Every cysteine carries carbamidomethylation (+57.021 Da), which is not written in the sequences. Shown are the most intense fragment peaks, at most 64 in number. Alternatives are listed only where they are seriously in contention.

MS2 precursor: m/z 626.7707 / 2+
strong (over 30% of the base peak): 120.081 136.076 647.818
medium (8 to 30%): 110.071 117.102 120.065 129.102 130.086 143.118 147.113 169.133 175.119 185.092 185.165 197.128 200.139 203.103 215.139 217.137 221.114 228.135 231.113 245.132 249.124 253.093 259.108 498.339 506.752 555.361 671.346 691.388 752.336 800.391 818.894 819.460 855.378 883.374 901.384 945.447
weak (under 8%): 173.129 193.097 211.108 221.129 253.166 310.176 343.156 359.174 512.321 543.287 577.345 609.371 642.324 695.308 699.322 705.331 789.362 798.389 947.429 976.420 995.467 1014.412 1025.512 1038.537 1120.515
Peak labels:
y_1 +T: 120.07
y_2 +T: 221.11
y_9: 976.42
b_8: 901.38
y_2-18: 203.10
b_2-18: 259.11
b_6-18: 695.31
b_7-18: 752.34
b_8-18: 883.37
b_9-18: 1014.41
a_2: 249.12
imm H: 110.07
imm F: 120.08
Peptide: EFGIEHGMMTT
Confidence in the match: 0.85
PTMs: none; Monoisotopic mass: 1251.5264 Da; Precursor mass error: +0.4 ppm; Share of listed intensity explained: 26%; Source protein: Glyceraldehyde-3-phosphate dehydrogenase (gap, A0A857DIQ6); Termini: one end was not made by the enzyme; Order not fixed by the main ion series: E1-F2, G3-M8

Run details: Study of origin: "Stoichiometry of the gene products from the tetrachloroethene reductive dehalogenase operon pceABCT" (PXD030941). organism=Dehalobacter restrictus. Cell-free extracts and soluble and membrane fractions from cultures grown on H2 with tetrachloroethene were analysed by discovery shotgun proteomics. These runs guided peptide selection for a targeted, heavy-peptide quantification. The protease here was trypsin. Spectra from Orbitrap Exploris 480, fragmentation method HCD.